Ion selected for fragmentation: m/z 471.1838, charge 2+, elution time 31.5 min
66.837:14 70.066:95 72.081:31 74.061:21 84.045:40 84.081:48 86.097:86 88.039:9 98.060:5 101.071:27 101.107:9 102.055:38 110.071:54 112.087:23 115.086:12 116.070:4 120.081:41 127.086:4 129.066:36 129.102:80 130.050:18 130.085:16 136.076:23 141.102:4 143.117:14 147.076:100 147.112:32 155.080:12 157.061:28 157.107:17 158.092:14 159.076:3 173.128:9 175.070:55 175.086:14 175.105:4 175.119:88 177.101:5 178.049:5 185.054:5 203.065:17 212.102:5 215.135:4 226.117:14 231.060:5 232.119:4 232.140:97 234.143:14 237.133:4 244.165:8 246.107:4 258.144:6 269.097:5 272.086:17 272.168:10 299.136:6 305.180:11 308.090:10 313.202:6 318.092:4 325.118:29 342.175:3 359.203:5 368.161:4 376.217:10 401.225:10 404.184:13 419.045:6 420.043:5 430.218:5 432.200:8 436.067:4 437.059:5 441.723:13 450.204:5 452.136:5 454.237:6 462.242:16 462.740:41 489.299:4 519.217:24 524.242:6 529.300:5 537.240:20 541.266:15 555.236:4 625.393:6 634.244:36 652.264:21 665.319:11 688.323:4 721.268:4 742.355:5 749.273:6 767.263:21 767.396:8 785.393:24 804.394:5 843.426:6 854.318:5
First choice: SSDDSW[Dioxidation]GR (90%)
Molecular formula: C36H52N12O18; Cleavages seen: 7 of 7; Residues the ladder does not order: none
Peak labels: y(1) = 175.119 | y(2) = 232.140 | y(3) = 450.204 | y(4) = 537.240 | y(5) = 652.264 | y(7) = 854.318 | b(2) = 175.070 | y(1)-H2O = 157.107 | y(1)-NH3 = 158.092 | y(3)-H2O = 432.200 | y(6)-H2O = 749.273 | b(2)-H2O = 157.061 | b(3)-H2O = 272.086 | a(2) = 147.076 | int(SDD) = 318.092 | D immonium = 88.039 | R-NH3 immonium = 112.087

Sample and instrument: Sample: Mus musculus. The study asks how Anks3 mediates cilia-dependent polycystin signaling in the kidney. Anks3 was immunoprecipitated from primary kidney cell cultures of an inducible Pkd1 conditional mouse line, with (Pkd1 knockout) or without (wild type) in vitro doxycycline induction, three mice each. The Anks3 interactors and phosphorylation changes were compared by label-free proteomics. Experimental condition: strain: Pkd1 flox/flox; Pax8rtTA; TetOCre; material: primary kidney cell culture; extract: anti-Anks3 immunoprecipitate, 75 kDa gel band. enzyme=trypsin. MS/MS acquired on Q Exactive Plus.